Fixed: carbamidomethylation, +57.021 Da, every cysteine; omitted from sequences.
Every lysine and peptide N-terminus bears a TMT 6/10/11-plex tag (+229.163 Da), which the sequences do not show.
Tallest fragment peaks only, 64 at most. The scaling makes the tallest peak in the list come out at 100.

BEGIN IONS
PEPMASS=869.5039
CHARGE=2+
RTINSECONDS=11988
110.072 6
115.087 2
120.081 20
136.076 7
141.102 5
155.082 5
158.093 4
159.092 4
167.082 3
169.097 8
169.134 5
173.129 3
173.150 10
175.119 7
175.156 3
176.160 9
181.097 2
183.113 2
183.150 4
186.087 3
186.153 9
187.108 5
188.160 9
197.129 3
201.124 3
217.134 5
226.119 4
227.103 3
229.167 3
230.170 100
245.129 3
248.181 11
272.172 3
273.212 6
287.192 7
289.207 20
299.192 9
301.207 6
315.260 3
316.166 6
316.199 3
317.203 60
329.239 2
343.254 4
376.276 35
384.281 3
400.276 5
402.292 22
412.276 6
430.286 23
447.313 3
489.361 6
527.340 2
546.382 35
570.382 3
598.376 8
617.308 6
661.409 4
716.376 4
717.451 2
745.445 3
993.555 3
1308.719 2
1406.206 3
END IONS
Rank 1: SLPAFFNADGLK
Probability correct: 99%
Also possible: none
Modifications: only the fixed ones | Elemental formula: C76[13C]8H130N16[15N]2O21 | Monoisotopic mass: 1736.9867 Da | Error: +3.8 ppm | Backbone bonds with an ion: 9 of 11 | From protein: Prolyl oligopeptidase (EMIHUDRAFT_450620, R1ELV6) | Protein's organism: Emiliania huxleyi | Observed mass: 1736.993 Da | Residues whose order the peaks leave open: F6-A8
Annotated peaks:
- whole tag, 230.170
- b1+, 317.203
- y1+, 376.276
- y3+, 546.382
- b2+, 430.286
- a2+, 402.292
- a1+, 289.207
- Imm-F, 120.081
- PA internal, 169.097
- b4+, 598.376
- b2-H2O+, 412.276
- y2+, 489.361
- PAF internal, 316.166
- PA-CO internal, 141.102
- y4+, 661.409
- NA-CO internal, 158.093
- a4+, 570.382
- b5+, 745.445
- y7+, 993.555
- NA internal, 186.087
- a5+, 717.451
- y10+, 1308.719
- b3+, 527.340

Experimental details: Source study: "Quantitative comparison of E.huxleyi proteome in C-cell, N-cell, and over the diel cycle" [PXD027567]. Sample from Emiliania huxleyi. The digesting enzyme was trypsin. Spectra were recorded on Q Exactive HF using HCD fragmentation.